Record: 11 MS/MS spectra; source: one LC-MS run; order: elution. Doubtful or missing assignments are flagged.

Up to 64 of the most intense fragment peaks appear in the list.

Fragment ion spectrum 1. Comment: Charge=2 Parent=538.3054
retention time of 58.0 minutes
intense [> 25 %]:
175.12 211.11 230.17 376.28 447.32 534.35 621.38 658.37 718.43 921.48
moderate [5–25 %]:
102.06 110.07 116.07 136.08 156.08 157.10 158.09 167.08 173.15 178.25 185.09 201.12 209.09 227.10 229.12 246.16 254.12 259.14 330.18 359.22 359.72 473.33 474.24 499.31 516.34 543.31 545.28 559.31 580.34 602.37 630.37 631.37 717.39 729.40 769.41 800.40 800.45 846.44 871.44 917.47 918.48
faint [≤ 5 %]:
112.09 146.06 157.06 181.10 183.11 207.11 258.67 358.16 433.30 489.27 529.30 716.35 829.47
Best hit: [TMT6plex]-EDALAATR 99%
Elemental formula: C42[13C]4H79N12[15N]O16 | Intensity explained: 28% | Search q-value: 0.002 | Species: Desulfitobacterium hafniense | Precursor neutral mass: 1074.596 Da
Fragment annotation: {"102.06": "immonium E", "112.09": "immonium R-17", "158.09": "y1-17", "175.12": "y1", "230.17": "intact tag", "259.14": "y2-17", "330.18": "y3-17", "359.22": "b1", "474.24": "b2", "529.30": "parent-18^2+", "545.28": "b3", "602.37": "y6", "630.37": "a4", "658.37": "b4", "717.39": "y7", "729.40": "b5", "800.45": "b6"}

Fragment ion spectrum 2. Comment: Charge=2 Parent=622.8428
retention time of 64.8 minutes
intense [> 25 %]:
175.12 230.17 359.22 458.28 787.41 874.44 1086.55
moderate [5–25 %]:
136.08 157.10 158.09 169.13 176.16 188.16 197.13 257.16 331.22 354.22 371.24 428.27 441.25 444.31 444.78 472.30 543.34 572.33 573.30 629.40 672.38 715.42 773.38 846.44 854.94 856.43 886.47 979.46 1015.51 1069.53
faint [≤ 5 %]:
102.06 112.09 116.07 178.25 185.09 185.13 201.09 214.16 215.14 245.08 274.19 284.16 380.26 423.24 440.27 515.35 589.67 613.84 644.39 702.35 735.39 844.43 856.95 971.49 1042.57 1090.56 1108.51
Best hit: [TMT6plex]-ELAQ[Deamidated]DSPVR 99%
Elemental formula: C50[13C]4H90N13[15N]O19 | Intensity explained: 76% | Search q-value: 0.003 | Species: Desulfitobacterium hafniense | Precursor neutral mass: 1243.671 Da
Fragment annotation: {"102.06": "immonium E", "112.09": "immonium R-17", "157.10": "internal SP-28", "158.09": "y1-17", "169.13": "internal PV-28", "175.12": "y1", "185.09": "internal SP", "185.13": "internal LA", "197.13": "internal PV", "201.09": "internal AQ[Deamidated]", "230.17": "intact tag", "245.08": "internal Q[Deamidated]D", "257.16": "y2-17", "274.19": "y2", "284.16": "internal SPV", "331.22": "a1", "354.22": "y3-17", "359.22": "b1", "371.24": "y3", "440.27": "y4-18", "441.25": "y4-17", "444.31": "a2", "458.28": "y4", "472.30": "b2", "515.35": "a3", "543.34": "b3", "573.30": "y5", "613.84": "parent-18^2+", "644.39": "a4", "672.38": "b4", "702.35": "y6", "773.38": "y7", "787.41": "b5", "846.44": "a6", "856.43": "b6-18", "874.44": "b6", "886.47": "y8", "971.49": "b7"}

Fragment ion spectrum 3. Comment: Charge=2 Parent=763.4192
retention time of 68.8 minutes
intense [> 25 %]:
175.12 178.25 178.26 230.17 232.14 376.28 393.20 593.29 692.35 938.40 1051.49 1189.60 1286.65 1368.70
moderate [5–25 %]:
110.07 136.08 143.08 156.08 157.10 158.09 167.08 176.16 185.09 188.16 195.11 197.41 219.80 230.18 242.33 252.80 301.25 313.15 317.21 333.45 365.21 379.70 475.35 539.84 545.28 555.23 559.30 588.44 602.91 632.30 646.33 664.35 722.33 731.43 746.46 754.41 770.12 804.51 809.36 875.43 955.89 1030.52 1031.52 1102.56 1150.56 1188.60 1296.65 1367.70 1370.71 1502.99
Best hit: [TMT6plex]-M[Dioxidation]AEESEIVK[TMT6plex] 90%
Elemental formula: C59[13C]8H114N12[15N]2O23S | Intensity explained: 37% | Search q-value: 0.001 | Species: Desulfitobacterium hafniense | Precursor neutral mass: 1524.824 Da
Fragment annotation: {"230.17": "intact tag", "365.21": "a1", "376.28": "y1", "393.20": "b1", "475.35": "y2", "588.44": "y3", "593.29": "b3", "722.33": "b4", "754.41": "parent-18^2+", "804.51": "y5", "809.36": "b5", "938.40": "b6", "1051.49": "b7", "1150.56": "b8"}

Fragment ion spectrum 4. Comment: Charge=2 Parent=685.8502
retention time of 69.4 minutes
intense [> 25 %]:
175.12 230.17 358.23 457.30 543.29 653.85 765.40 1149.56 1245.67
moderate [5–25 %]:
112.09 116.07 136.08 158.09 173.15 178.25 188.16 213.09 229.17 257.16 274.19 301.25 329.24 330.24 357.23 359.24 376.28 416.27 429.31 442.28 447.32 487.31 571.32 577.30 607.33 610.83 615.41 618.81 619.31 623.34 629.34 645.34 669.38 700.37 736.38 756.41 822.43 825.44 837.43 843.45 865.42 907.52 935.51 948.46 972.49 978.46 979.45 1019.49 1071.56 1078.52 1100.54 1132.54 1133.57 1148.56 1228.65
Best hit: [TMT6plex]-VYDEEM[Oxidation]ALR 99%
Elemental formula: C56[13C]4H96N13[15N]O20S | Intensity explained: 41% | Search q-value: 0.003 | Species: Desulfitobacterium hafniense | Precursor neutral mass: 1369.686 Da
Fragment annotation: {"112.09": "immonium R-17", "136.08": "immonium Y", "158.09": "y1-17", "175.12": "y1", "230.17": "intact tag", "301.25": "a1", "329.24": "b1", "359.24": "y3", "442.28": "y4-64", "571.32": "y5-64", "607.33": "b3", "653.85": "parent-64^2+", "700.37": "y6-64", "736.38": "b4", "837.43": "a5", "865.42": "b5", "948.46": "b6-64", "978.46": "y8-64", "1019.49": "b7-64"}

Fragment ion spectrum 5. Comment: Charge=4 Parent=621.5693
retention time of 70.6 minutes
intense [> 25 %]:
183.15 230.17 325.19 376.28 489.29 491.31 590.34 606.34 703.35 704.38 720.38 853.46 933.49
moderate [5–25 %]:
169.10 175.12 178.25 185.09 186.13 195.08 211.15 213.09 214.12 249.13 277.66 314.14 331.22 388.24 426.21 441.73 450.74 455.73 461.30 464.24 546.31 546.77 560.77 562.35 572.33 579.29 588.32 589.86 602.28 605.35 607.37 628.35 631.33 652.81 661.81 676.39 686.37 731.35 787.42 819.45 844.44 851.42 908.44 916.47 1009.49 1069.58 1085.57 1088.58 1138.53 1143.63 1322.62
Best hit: [TMT6plex]-TGTTNM[Oxidation]GTETTPINVN[Deamidated]NDK[TMT6plex] 60%; or [TMT6plex]-TGTTNM[Oxidation]GTETTPINVNN[Deamidated]DK[TMT6plex] 40%
The site of the modification is ambiguous.
Species: Desulfitobacterium hafniense | Precursor neutral mass: 2482.248 Da
Fragment annotation (best match): {"183.15": "internal PI-28", "186.13": "internal NV-28", "211.15": "internal PI", "214.12": "internal NV", "230.17": "intact tag", "325.19": "internal PIN", "331.22": "b1", "376.28": "y1", "388.24": "b2", "461.30": "a3", "489.29": "b3", "491.31": "y2", "562.35": "a4", "572.33": "b4-18", "588.32": "y3-17", "590.34": "b4", "605.35": "y3", "676.39": "a5", "686.37": "b5-18", "703.35": "y4-17", "704.38": "b5", "720.38": "y4", "787.42": "b6-64", "819.45": "y5", "844.44": "b7-64", "851.42": "b6", "908.44": "b7", "916.47": "y6-17", "933.49": "y6", "1009.49": "b8", "1138.53": "b9", "1143.63": "y8", "1322.62": "b11-18"}

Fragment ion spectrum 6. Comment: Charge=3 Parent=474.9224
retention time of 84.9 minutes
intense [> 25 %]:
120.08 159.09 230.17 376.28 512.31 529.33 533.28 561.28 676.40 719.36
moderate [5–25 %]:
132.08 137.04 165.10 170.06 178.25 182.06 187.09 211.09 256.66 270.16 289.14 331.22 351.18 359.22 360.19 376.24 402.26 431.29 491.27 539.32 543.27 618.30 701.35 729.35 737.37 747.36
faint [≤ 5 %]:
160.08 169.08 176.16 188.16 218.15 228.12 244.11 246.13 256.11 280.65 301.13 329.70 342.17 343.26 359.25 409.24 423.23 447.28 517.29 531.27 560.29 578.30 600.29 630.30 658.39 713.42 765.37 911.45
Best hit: [TMT6plex]-EDSWFH[Oxidation]K[TMT6plex] 90%
Elemental formula: C60[13C]8H97N13[15N]2O18 | Intensity explained: 74% | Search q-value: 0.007 | Species: Desulfitobacterium hafniense | Precursor neutral mass: 1421.745 Da
Fragment annotation: {"120.08": "immonium F", "159.09": "immonium W", "230.17": "intact tag", "256.66": "y2-17^2+", "301.13": "internal FH[Oxidation]", "331.22": "a1", "359.22": "b1", "359.25": "y1-17", "376.28": "y1", "423.23": "y4-17^2+", "512.31": "y2-17", "529.33": "y2", "533.28": "a3", "543.27": "b3-18", "561.28": "b3", "658.39": "y3-18", "676.40": "y3", "719.36": "a4", "729.35": "b4-18", "747.36": "b4"}

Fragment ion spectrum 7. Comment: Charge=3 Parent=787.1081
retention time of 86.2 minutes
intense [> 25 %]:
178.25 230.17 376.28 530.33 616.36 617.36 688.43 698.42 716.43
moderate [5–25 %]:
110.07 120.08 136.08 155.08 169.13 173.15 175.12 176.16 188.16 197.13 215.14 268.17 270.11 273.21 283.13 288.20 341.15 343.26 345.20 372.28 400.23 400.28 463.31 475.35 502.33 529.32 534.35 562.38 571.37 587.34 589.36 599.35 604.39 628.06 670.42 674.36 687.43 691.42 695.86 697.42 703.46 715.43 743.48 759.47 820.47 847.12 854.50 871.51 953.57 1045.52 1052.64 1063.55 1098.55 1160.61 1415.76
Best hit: GDGK[TMT6plex]PVAVVFPGDAEEVSK[TMT6plex] 99%
Elemental formula: C100[13C]8H173N23[15N]2O33 | Intensity explained: 24% | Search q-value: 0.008 | Species: Desulfitobacterium hafniense | Precursor neutral mass: 2358.302 Da
Fragment annotation: {"120.08": "immonium F", "230.17": "intact tag", "376.28": "y1", "463.31": "y2", "562.38": "y3", "587.34": "b4", "691.42": "y4", "820.47": "y5", "854.50": "b7", "953.57": "b8", "1052.64": "b9", "1063.55": "y8", "1160.61": "y9"}

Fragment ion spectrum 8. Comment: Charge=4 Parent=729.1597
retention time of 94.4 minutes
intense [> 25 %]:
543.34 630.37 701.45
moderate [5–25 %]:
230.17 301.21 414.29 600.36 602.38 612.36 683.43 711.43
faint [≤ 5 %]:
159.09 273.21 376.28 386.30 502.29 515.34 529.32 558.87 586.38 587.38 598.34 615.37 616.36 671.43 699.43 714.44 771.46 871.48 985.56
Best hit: [TMT6plex]-NGTIVGVDWN[Deamidated]GIPEDATK[TMT6plex]PNK[TMT6plex] 80%
Precursor neutral mass: 2912.610 Da
Fragment annotation: {"159.09": "immonium W", "230.17": "intact tag", "376.28": "y1", "502.29": "b3", "558.87": "y6^2+", "587.38": "y3", "598.34": "b4-17", "615.37": "b4", "714.44": "b5", "771.46": "b6", "985.56": "b8"}

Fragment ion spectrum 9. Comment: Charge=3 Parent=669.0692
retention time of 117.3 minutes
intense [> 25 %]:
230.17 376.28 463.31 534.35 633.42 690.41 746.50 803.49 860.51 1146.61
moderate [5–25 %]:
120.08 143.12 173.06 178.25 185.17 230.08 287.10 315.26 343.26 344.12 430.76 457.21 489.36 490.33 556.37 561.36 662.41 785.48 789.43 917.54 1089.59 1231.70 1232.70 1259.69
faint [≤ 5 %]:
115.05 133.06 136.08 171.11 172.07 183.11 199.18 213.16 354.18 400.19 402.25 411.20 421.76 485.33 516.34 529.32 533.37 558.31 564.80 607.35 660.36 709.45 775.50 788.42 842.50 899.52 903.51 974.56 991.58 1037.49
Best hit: [TMT6plex]-IFAELGGGDGLLVASK[TMT6plex] 99%
Elemental formula: C86[13C]8H155N19[15N]2O26 | Intensity explained: 86% | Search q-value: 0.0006 | Species: Desulfitobacterium hafniense | Precursor neutral mass: 2004.186 Da
Fragment annotation: {"115.05": "internal GG", "120.08": "immonium F", "143.12": "internal LG-28", "171.11": "internal LG", "172.07": "internal GGG", "173.06": "internal GD", "185.17": "internal LV-28", "213.16": "internal LV", "230.08": "internal GGD", "230.17": "intact tag", "287.10": "internal GGGD", "315.26": "a1", "343.26": "b1", "376.28": "y1", "463.31": "y2", "490.33": "b2", "516.34": "y3-18", "533.37": "a3", "534.35": "y3", "561.36": "b3", "633.42": "y4", "662.41": "a4", "690.41": "b4", "746.50": "y5", "775.50": "a5", "785.48": "b5-18", "803.49": "b5", "842.50": "b6-18", "860.51": "b6", "917.54": "b7", "974.56": "b8", "1089.59": "b9", "1146.61": "b10", "1231.70": "a11", "1232.70": "a11 13C", "1259.69": "b11"}

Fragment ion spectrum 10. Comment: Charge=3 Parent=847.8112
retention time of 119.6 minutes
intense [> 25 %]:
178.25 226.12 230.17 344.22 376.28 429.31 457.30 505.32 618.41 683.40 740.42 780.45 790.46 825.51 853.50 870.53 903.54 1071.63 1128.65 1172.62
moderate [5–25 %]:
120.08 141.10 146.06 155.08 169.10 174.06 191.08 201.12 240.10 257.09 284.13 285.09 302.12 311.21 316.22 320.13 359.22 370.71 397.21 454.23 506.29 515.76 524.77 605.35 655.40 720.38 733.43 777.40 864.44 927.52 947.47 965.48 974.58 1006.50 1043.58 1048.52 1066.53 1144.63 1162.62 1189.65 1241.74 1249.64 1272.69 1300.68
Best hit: [TMT6plex]-NLPEGLW[Trp->Kynurenin]EQIGPALGDIEK[TMT6plex] 90%
Elemental formula: C109[13C]8H187N25[15N]2O35 | Intensity explained: 74% | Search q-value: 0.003 | Species: Desulfitobacterium hafniense | Precursor neutral mass: 2540.412 Da
Fragment annotation: {"141.10": "internal PA-28", "155.08": "internal GP", "169.10": "internal PA", "226.12": "internal GPA", "230.17": "intact tag", "284.13": "internal PEG", "302.12": "internal W[Trp->Kynurenin]E-18", "316.22": "a1", "320.13": "internal W[Trp->Kynurenin]E", "344.22": "b1", "376.28": "y1", "397.21": "internal LPEG", "429.31": "a2", "454.23": "internal PALGD", "457.30": "b2", "505.32": "y2", "618.41": "y3", "655.40": "a4", "683.40": "b4", "733.43": "y4", "740.42": "b5", "790.46": "y5", "825.51": "a6", "853.50": "b6", "903.54": "y6", "974.58": "y7", "1043.58": "b7", "1071.63": "y8", "1128.65": "y9", "1144.63": "a8", "1172.62": "b8", "1241.74": "y10", "1272.69": "a9", "1300.68": "b9"}

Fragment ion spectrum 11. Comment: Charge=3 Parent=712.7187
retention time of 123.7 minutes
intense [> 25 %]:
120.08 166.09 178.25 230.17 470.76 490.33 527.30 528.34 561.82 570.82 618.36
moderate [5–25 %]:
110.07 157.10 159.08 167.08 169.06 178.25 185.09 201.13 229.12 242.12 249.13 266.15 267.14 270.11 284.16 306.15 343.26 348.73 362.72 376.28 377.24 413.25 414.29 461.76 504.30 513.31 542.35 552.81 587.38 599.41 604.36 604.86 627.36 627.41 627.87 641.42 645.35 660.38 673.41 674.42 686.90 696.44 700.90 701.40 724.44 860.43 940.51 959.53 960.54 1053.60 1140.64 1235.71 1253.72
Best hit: [TMT6plex]-FLPHTDLSLFPSVEGTF 99%
Elemental formula: C99[13C]4H151N20[15N]O28 | Intensity explained: 71% | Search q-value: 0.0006 | Species: Desulfitobacterium hafniense | Precursor neutral mass: 2135.134 Da
Fragment annotation: {"110.07": "immonium H", "120.08": "immonium F", "157.10": "internal PS-28", "159.08": "internal GT", "166.09": "y1", "167.08": "internal PS-18", "185.09": "internal PS", "201.13": "internal LS", "229.12": "internal DL", "230.17": "intact tag", "249.13": "y2-18", "266.15": "internal PSV-18", "267.14": "y2", "284.16": "internal PSV", "306.15": "y3-18", "362.72": "b4^2+", "377.24": "b1", "413.25": "b5^2+", "461.76": "b6-18^2+", "470.76": "b6^2+", "490.33": "b2", "527.30": "b7^2+", "561.82": "b8-18^2+", "570.82": "b8^2+", "587.38": "b3", "618.36": "b9-18^2+", "627.36": "b9^2+", "627.87": "b9^2+ 13C", "696.44": "a4", "700.90": "b10^2+", "701.40": "b10^2+ 13C", "724.44": "b4", "940.51": "b6", "1053.60": "b7", "1140.64": "b8", "1235.71": "b9-18", "1253.72": "b9"}

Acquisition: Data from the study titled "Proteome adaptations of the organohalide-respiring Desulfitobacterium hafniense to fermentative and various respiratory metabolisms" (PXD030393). The material is from Desulfitobacterium hafniense DCB-2. The sample: strain: DCB-2; material: cells; extract: OFF-Gel peptide fraction; fraction: 01. The enzyme used for digestion was trypsin. Instrument: Orbitrap Fusion Lumos; fragmentation: HCD.